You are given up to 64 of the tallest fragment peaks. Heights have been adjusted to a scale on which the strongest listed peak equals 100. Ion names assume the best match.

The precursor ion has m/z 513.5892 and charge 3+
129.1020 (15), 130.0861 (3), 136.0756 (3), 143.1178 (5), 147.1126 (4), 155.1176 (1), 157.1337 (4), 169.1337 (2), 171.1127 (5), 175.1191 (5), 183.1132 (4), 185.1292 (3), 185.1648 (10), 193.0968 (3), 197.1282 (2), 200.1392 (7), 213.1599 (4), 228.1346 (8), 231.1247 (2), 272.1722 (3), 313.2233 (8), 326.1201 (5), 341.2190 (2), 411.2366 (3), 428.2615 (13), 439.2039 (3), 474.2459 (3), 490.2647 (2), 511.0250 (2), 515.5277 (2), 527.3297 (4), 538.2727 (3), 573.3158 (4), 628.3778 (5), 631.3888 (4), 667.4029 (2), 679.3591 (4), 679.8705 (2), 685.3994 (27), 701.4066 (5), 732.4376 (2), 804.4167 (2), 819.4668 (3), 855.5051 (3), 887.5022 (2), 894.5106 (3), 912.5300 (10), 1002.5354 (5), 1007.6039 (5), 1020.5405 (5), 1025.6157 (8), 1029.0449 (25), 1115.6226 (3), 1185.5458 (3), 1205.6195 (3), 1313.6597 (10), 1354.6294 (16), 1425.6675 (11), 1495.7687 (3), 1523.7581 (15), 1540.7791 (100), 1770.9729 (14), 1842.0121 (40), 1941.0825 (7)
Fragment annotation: [(147.11, "y1"), (1354.63, "y12"), (1425.67, "y13"), (185.13, "b2"), (129.10, "y1-H2O"), (130.09, "y1-NH3"), (732.44, "y7-H2O"), (157.13, "a2")]
Best match: LADEDMNSFKAAVK
Reliability: 0.60
Alternative assignments: none in contention
Looks chimeric with: IVAPGKGILAADESTGSIAKR (4+), giving y1 175.12, b2 213.16, y6 631.39, y8 819.47, y12 1205.62, y18 1770.97, y19 1842.01, y20 1941.08

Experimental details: Digestion protease: trypsin. The mass spectrometer used for acquisition was Q Exactive.